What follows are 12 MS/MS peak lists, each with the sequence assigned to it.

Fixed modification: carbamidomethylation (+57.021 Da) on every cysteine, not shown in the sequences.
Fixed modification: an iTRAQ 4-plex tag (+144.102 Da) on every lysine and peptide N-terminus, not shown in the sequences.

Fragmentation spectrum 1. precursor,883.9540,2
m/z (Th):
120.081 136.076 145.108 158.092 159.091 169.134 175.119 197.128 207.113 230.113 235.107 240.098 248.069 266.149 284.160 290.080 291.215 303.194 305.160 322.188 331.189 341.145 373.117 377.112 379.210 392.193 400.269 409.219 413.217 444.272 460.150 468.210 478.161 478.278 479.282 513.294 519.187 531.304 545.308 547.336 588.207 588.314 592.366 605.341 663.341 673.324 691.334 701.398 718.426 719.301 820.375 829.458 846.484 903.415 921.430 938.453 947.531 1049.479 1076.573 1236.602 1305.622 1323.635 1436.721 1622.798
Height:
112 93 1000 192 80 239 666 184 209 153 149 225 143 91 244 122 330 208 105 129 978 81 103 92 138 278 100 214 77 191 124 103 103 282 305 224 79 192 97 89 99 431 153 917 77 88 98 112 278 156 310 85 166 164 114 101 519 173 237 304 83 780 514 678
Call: WLSCETQLPVSFR (confidence 99%)
Ions assigned: 175.119 = y1; 322.188 = y2; 409.219 = y3; 605.341 = y5; 718.426 = y6; 846.484 = y7; 947.531 = y8; 1076.573 = y9; 1236.602 = y10; 1323.635 = y11; 1436.721 = y12; 331.189 = b1; 444.272 = b2; 531.304 = b3; 691.334 = b4; 820.375 = b5; 921.430 = b6; 1049.479 = b7; 158.092 = y1-17; 305.160 = y2-17; 392.193 = y3-17; 588.314 = y5-17; 701.398 = y6-17; 829.458 = y7-17; 1305.622 = y11-18; 513.294 = b3-18; 673.324 = b4-18; 903.415 = b6-18; 303.194 = a1; 663.341 = a4; 169.134 = PV-28 internal; 197.128 = PV internal; 207.113 = SF-28 internal; 230.113 = TQ internal; 235.107 = SF internal; 248.069 = SC internal; 266.149 = PVS-18 internal; 284.160 = PVS internal; 290.080 = CE internal; 377.112 = SCE internal; 478.161 = SCET internal; 519.187 = CETQ internal; 120.081 = imm. F; 159.091 = imm. W; 145.108 = cleaved tag

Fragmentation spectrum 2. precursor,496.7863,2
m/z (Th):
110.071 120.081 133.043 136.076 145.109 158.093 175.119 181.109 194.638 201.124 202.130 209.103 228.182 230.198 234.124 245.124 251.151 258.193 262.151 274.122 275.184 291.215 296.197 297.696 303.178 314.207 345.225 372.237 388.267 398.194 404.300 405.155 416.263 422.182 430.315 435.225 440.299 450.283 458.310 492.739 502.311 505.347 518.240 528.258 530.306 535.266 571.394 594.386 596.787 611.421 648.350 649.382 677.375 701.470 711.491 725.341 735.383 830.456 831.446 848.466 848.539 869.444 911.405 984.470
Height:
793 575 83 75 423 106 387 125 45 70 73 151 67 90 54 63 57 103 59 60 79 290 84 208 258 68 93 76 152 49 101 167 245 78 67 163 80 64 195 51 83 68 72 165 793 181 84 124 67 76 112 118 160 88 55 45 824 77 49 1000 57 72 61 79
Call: LSLLSCR (confidence 95%)
Ions assigned: 175.119 = y1; 422.182 = y3; 535.266 = y4; 648.350 = y5; 735.383 = y6; 258.193 = b1; 345.225 = b2; 458.310 = b3; 571.394 = b4; 158.093 = y1-17; 405.155 = y3-17; 518.240 = y4-17; 440.299 = b3-18; 230.198 = a1; 430.315 = a3; 296.197 = SLL-18 internal; 314.207 = SLL internal; 133.043 = imm. C(cam); 145.109 = cleaved tag

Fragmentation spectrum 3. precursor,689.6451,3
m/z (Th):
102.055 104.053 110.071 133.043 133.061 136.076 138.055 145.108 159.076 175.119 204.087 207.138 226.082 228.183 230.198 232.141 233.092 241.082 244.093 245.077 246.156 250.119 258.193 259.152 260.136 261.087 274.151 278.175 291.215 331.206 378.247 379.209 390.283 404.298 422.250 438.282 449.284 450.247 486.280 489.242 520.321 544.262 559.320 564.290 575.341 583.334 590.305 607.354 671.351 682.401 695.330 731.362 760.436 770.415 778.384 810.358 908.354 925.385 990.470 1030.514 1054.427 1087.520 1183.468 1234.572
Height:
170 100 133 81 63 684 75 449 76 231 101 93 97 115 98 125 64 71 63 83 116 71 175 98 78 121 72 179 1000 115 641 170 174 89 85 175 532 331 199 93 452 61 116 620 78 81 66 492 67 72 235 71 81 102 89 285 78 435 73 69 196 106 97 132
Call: SFANMDDEENYSAASK (confidence 99%)
Ions assigned: 291.215 = y1; 378.247 = y2; 449.284 = y3; 520.321 = y4; 607.354 = y5; 770.415 = y6; 232.141 = b1; 379.209 = b2; 450.247 = b3; 564.290 = b4; 695.330 = b5; 810.358 = b6; 925.385 = b7; 1054.427 = b8; 1183.468 = b9; 908.354 = b7-17; 422.250 = a3; 159.076 = SA internal; 226.082 = EN-18 internal; 244.093 = EN internal; 245.077 = DE internal; 102.055 = imm. E; 104.053 = imm. M; 136.076 = imm. Y; 145.108 = cleaved tag

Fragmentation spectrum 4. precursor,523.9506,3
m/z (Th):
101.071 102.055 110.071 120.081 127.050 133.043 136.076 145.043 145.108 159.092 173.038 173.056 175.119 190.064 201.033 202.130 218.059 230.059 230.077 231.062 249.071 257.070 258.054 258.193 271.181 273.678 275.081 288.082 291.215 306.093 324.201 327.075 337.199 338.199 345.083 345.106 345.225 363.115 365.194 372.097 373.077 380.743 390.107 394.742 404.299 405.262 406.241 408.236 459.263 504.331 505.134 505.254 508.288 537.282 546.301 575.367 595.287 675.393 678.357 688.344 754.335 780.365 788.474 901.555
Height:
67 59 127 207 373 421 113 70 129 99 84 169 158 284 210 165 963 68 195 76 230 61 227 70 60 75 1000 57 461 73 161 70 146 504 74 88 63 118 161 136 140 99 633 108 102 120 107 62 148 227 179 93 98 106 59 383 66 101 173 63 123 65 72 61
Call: LFVALQGCMDK (confidence 99%)
Ions assigned: 291.215 = y1; 406.241 = y2; 537.282 = y3; 754.335 = y5; 258.193 = b1; 405.262 = b2; 504.331 = b3; 575.367 = b4; 101.071 = imm. Q; 120.081 = imm. F; 133.043 = imm. C(cam); 145.108 = cleaved tag

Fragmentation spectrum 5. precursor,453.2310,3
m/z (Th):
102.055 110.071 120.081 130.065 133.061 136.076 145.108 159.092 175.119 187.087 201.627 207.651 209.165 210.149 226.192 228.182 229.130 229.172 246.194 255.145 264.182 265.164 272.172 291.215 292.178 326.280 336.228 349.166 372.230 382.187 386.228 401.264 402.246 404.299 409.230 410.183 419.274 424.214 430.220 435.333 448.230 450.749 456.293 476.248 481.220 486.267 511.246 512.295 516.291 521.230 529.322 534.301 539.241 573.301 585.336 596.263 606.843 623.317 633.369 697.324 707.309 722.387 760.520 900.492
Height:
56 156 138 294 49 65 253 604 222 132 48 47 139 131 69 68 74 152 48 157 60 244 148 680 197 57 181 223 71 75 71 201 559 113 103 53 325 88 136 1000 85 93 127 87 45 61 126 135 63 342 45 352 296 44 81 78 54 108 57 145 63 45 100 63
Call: FCSWVDQK (confidence 99%)
Ions assigned: 291.215 = y1; 419.274 = y2; 534.301 = y3; 633.369 = y4; 292.178 = b1; 539.241 = b3; 401.264 = y2-18; 402.246 = y2-17; 201.627 = y2-17^2; 516.291 = y3-18; 521.230 = b3-18; 707.309 = b4-18; 264.182 = a1; 424.214 = a2; 511.246 = a3; 120.081 = imm. F; 159.092 = imm. W; 145.108 = cleaved tag

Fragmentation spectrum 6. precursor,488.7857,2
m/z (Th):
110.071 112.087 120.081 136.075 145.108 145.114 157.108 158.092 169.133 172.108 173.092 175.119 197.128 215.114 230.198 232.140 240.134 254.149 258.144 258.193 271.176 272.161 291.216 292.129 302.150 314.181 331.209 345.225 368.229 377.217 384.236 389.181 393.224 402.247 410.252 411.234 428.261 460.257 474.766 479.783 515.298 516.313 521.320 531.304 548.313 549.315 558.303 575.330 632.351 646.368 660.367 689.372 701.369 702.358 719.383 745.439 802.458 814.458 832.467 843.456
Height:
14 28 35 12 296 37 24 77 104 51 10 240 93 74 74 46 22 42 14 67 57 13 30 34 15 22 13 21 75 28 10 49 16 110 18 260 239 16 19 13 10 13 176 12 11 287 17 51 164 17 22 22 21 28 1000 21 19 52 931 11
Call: ISGFPVGR (confidence 99%)
Ions assigned: 175.119 = y1; 232.140 = y2; 331.209 = y3; 428.261 = y4; 575.330 = y5; 632.351 = y6; 719.383 = y7; 258.193 = b1; 345.225 = b2; 402.247 = b3; 549.315 = b4; 646.368 = b5; 745.439 = b6; 802.458 = b7; 157.108 = y1-18; 158.092 = y1-17; 215.114 = y2-17; 314.181 = y3-17; 410.252 = y4-18; 411.234 = y4-17; 558.303 = y5-17; 701.369 = y7-18; 702.358 = y7-17; 384.236 = b3-18; 531.304 = b4-18; 230.198 = a1; 521.320 = a4; 479.783 = precursor-18^2; 169.133 = PV-28 internal; 197.128 = PV internal; 254.149 = PVG internal; 292.129 = SGF internal; 302.150 = GFP internal; 389.181 = SGFP internal; 112.087 = imm. R-17; 120.081 = imm. F; 145.108 = cleaved tag

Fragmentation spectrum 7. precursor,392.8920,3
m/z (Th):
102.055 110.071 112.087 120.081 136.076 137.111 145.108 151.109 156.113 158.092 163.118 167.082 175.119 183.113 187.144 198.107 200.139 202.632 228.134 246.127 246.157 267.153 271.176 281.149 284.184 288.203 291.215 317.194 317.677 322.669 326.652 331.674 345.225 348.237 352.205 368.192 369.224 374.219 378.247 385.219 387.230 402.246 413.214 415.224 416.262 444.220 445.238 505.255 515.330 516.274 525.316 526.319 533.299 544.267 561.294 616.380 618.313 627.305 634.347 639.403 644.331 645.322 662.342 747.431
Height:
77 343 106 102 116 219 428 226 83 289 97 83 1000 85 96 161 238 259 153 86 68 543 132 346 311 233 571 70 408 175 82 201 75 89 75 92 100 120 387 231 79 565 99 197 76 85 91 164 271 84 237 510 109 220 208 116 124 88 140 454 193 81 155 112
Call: RMETLNLR (confidence 99%)
Ions assigned: 175.119 = y1; 288.203 = y2; 402.246 = y3; 515.330 = y4; 616.380 = y5; 151.109 = b1^2; 561.294 = b3; 281.149 = b3^2; 662.342 = b4; 331.674 = b4^2; 445.238 = b6^2; 158.092 = y1-17; 271.176 = y2-17; 385.219 = y3-17; 415.224 = b2-17; 544.267 = b3-17; 644.331 = b4-18; 322.669 = b4-18^2; 533.299 = a3; 634.347 = a4; 102.055 = imm. E; 112.087 = imm. R-17; 145.108 = cleaved tag

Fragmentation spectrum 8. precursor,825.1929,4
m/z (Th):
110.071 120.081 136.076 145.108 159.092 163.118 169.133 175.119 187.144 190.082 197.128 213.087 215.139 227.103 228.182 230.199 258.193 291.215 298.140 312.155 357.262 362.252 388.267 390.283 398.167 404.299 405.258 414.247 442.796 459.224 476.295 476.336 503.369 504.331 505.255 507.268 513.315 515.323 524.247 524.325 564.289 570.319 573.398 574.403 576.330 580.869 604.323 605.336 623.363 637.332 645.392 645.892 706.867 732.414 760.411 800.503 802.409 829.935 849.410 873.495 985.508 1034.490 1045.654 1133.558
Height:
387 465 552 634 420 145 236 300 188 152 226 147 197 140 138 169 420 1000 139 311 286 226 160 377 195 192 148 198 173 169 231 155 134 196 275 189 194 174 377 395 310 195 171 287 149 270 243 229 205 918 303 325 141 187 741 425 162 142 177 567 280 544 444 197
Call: SFQGPVLIGSAQGGVNIEDVAAENPEAIVK (confidence 90%)
Ions assigned: 291.215 = y1; 390.283 = y2; 503.369 = y3; 574.403 = y4; 800.503 = y6; 507.268 = b3; 564.289 = b4; 760.411 = b6; 873.495 = b7; 732.414 = a6; 298.140 = PEA internal; 120.081 = imm. F; 145.108 = cleaved tag

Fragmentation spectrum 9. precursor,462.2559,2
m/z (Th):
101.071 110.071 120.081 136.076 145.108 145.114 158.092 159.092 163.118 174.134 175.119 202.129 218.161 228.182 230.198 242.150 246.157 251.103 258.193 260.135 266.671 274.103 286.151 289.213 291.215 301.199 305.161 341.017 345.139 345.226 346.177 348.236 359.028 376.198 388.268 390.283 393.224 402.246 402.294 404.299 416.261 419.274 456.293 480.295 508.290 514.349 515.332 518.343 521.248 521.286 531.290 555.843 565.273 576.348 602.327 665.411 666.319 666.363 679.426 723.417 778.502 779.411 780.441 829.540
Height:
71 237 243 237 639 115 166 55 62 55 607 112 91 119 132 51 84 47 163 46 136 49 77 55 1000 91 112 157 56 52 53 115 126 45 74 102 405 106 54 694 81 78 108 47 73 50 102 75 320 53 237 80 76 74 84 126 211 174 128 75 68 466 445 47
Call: LTGDAFR (confidence 99%)
Ions assigned: 175.119 = y1; 393.224 = y3; 565.273 = y5; 666.319 = y6; 258.193 = b1; 416.261 = b3; 531.290 = b4; 602.327 = b5; 158.092 = y1-17; 305.161 = y2-17; 376.198 = y3-17; 230.198 = a1; 388.268 = a3; 274.103 = TGD internal; 345.139 = TGDA internal; 120.081 = imm. F; 145.108 = cleaved tag

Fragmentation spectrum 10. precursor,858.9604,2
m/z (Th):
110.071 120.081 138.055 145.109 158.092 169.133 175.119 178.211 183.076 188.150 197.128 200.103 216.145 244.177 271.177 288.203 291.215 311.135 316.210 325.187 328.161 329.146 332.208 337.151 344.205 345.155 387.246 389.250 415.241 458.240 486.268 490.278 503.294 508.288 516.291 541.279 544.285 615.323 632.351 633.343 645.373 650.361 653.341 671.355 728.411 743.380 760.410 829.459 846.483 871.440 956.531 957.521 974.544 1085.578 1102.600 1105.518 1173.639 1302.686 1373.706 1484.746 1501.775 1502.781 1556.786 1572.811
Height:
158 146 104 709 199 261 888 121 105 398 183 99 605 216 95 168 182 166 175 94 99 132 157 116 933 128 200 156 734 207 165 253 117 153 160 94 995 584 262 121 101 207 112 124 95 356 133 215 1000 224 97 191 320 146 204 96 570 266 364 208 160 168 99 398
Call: AQAEAQQPVFNTLR (confidence 99%)
Ions assigned: 175.119 = y1; 288.203 = y2; 389.250 = y3; 503.294 = y4; 650.361 = y5; 846.483 = y7; 974.544 = y8; 1102.600 = y9; 1173.639 = y10; 1302.686 = y11; 1373.706 = y12; 1501.775 = y13; 216.145 = b1; 344.205 = b2; 415.241 = b3; 544.285 = b4; 615.323 = b5; 743.380 = b6; 871.440 = b7; 158.092 = y1-17; 271.177 = y2-17; 486.268 = y4-17; 632.351 = y5-18; 829.459 = y7-17; 956.531 = y8-18; 957.521 = y8-17; 1085.578 = y9-17; 1484.746 = y13-17; 188.150 = a1; 316.210 = a2; 387.246 = a3; 516.291 = a4; 169.133 = PV-28 internal; 197.128 = PV internal; 200.103 = QA internal; 311.135 = QAE-18 internal; 325.187 = QPV internal; 328.161 = AQQ internal; 329.146 = QAE internal; 458.240 = PVFN internal; 120.081 = imm. F; 145.109 = cleaved tag; 1502.781 = y13 iso1

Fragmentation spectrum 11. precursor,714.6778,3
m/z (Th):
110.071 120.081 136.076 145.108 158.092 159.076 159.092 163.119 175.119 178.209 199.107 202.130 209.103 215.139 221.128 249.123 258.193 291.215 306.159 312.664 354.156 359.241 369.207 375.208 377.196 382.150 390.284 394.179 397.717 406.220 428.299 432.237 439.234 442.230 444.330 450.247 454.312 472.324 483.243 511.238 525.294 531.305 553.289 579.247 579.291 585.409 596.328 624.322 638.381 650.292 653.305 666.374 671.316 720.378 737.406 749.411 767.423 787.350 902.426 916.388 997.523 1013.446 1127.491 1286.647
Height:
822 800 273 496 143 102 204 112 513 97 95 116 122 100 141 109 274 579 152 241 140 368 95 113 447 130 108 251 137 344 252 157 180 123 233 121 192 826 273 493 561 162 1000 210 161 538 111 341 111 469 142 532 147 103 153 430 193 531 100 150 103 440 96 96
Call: GFGFITFTNPEHASDAMR (confidence 99%)
Ions assigned: 175.119 = y1; 306.159 = y2; 377.196 = y3; 650.292 = y6; 787.350 = y7; 394.179 = y7^2; 916.388 = y8; 1013.446 = y9; 1127.491 = y10; 202.130 = b1; 406.220 = b3; 553.289 = b4; 666.374 = b5; 767.423 = b6; 158.092 = y1-17; 749.411 = b6-18; 997.523 = b8-18; 525.294 = a4; 638.381 = a5; 159.076 = AS internal; 209.103 = HA internal; 215.139 = IT internal; 221.128 = TF-28 internal; 249.123 = TF internal; 110.071 = imm. H; 120.081 = imm. F; 145.108 = cleaved tag

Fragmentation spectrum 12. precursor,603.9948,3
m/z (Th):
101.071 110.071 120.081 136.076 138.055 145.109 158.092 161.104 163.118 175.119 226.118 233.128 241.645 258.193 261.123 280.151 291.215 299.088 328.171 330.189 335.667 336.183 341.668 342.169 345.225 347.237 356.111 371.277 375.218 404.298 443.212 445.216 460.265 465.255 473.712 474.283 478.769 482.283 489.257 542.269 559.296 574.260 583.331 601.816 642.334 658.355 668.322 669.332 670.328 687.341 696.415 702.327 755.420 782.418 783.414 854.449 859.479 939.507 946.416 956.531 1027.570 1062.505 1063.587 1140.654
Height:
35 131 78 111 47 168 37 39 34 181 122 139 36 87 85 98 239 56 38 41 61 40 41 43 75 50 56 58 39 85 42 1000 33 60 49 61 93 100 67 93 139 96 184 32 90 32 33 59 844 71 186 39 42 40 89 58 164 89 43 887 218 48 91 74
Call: ANDPQIAPYLTHGLR (confidence 99%)
Ions assigned: 175.119 = y1; 345.225 = y3; 482.283 = y4; 241.645 = y4^2; 583.331 = y5; 696.415 = y6; 859.479 = y7; 956.531 = y8; 478.769 = y8^2; 1027.570 = y9; 1140.654 = y10; 330.189 = b2; 445.216 = b3; 542.269 = b4; 670.328 = b5; 783.414 = b6; 854.449 = b7; 158.092 = y1-17; 465.255 = y4-17; 939.507 = y8-17; 642.334 = a5; 755.420 = a6; 226.118 = PQ internal; 233.128 = PY-28 internal; 261.123 = PY internal; 669.332 = PYLTHG internal; 101.071 = imm. Q; 110.071 = imm. H; 136.076 = imm. Y; 145.109 = cleaved tag

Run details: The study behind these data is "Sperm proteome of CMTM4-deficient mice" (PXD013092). Sampled organism(s): Mus musculus. Protease for the digest: trypsin. What were the spectra measured on? Q Exactive.